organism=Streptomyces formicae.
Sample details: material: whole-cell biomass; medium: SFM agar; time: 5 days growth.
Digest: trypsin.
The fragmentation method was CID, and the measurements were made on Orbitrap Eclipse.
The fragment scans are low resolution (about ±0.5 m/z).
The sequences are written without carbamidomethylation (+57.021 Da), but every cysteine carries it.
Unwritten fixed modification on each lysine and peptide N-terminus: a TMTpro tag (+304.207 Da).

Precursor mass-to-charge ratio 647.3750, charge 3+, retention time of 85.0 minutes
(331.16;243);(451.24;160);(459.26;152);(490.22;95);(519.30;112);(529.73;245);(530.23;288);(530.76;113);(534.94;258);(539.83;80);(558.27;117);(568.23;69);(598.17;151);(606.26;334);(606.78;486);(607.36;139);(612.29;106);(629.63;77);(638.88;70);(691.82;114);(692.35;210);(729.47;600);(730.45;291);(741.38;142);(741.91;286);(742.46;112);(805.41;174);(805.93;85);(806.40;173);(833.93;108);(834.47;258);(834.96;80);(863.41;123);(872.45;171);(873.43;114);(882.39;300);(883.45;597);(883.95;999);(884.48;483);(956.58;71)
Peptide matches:
1. TLPIPELGQEVQGVR - 90%
Mods: only the fixed ones | Elemental formula: C80[13C]7H147N21[15N]2O26 | Calculated mass: 1939.1063 Da | Mass error: -1.6 ppm | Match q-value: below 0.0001 | Protein match: ATPase dynein-related AAA domain-containing protein (KY5_4894, A0A291QE66) | Protein's organism: Streptomyces formicae | Order not shown by the fragments: T1-L2, P3-I4, P5-L7, G8-E10
Interpreted peaks:
(331.16;243) (y3);(451.24;160) (unassigned);(459.26;152) (y4);(490.22;95) (unassigned);(519.30;112) (b2);(529.73;245) (unassigned);(530.23;288) (unassigned);(530.76;113) (unassigned);(534.94;258) (b7++);(539.83;80) (unassigned);(558.27;117) (y5 or y10++);(568.23;69) (unassigned);(598.17;151) (unassigned);(606.26;334) (unassigned);(606.78;486) (y11++);(607.36;139) (unassigned);(612.29;106) (unassigned);(629.63;77) (unassigned);(638.88;70) (unassigned);(691.82;114) (unassigned);(692.35;210) (b10++);(729.47;600) (b4);(730.45;291) (b4 isotope);(741.38;142) (unassigned);(741.91;286) (b11++);(742.46;112) (unassigned);(805.41;174) (b12++);(805.93;85) (unassigned);(806.40;173) (unassigned);(833.93;108) (unassigned);(834.47;258) (b13++);(834.96;80) (unassigned);(863.41;123) (unassigned);(872.45;171) (y8);(873.43;114) (y8 isotope);(882.39;300) (unassigned);(883.45;597) (unassigned);(883.95;999) (b14++);(884.48;483) (unassigned);(956.58;71) (unassigned)